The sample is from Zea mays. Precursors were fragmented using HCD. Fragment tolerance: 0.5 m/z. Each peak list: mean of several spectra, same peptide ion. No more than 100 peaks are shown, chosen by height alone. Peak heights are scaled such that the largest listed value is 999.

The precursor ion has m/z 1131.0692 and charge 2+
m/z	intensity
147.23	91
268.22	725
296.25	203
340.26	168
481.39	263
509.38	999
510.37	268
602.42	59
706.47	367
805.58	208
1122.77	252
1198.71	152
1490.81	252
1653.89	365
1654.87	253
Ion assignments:
y1 147.23
y6 706.47
y7 805.58
y10 1198.71
y12 1490.81
y13 1653.89
b3 296.25
b6 509.38
a3 268.22
a6 481.39
b6 isotope 510.37
y13 isotope 1654.87
Candidate peptides:
1. VPVAAAVYYEDMFVNFNIAK (0.90)
Calculated mass: 2260.1238 Da
Bonds covered: 8 of 19